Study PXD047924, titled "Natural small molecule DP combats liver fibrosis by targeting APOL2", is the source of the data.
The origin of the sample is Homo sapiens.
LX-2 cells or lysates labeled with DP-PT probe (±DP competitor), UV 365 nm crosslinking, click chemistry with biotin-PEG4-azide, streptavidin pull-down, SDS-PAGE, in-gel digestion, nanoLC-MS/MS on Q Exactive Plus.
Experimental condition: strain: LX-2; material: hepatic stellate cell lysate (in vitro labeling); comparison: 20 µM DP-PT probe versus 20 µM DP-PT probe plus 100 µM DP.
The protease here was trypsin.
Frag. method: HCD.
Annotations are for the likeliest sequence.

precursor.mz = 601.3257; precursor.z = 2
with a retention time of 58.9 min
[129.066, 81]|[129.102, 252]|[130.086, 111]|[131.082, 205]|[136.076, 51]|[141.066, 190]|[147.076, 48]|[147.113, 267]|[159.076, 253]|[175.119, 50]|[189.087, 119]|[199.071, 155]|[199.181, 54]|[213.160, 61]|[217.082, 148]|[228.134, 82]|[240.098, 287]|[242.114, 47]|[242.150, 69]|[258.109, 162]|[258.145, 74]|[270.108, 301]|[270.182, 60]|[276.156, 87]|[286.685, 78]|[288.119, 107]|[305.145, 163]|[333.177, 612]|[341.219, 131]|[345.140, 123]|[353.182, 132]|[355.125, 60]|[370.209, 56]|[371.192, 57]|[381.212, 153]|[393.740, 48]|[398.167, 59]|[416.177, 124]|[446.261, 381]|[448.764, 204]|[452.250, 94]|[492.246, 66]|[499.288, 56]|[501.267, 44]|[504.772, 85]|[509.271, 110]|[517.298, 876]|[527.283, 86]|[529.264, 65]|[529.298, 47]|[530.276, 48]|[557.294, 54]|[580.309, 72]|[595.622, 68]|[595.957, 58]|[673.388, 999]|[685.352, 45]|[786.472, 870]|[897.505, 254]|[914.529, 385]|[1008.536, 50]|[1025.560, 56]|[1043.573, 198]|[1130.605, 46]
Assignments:
- y1-18, 129.102
- y1-17, 130.086
- a2, 131.082
- b2-18, 141.066
- y1, 147.113
- b2, 159.076
- int SE-28, 189.087
- int SE-18, 199.071
- int SE, 217.082
- int K[+27.9949]A, 228.134
- int EQ-18, 240.098
- int QL, 242.150
- int EQ, 258.109
- y2-18, 258.145
- b3-18, 270.108
- int LK[+27.9949], 270.182
- y2, 276.156
- b3, 288.119
- y3, 333.177
- int LK[+27.9949]A, 341.219
- int SEQ, 345.140
- int EQL-18, 353.182
- int EQL, 371.192
- y7^2+, 393.740
- b4-18, 398.167
- b4, 416.177
- y4, 446.261
- y8-18^2+, 448.764
- y5-18, 499.288
- a5, 501.267
- y5, 517.298
- int EQLK[+27.9949], 527.283
- b5, 529.264
- y10-17^2+, 557.294
- y6, 673.388
- b6, 685.352
- y7, 786.472
- y8-17, 897.505
- y8, 914.529
- y9-18, 1025.560
- y9, 1043.573
- y10, 1130.605
Putative peptide: ASEQLK[+27.9949]ALGEK, probability 90%
Molecular formula: C51H88N14O19
Calculated monoisotopic mass: 1200.6350 Da
Error: +1.5 ppm
Bonds covered: 10 of 10
From protein: Apolipoprotein A-I (APOA1, P15497)
Location: 218-228
Organism: Bos taurus
Order taken from the database: none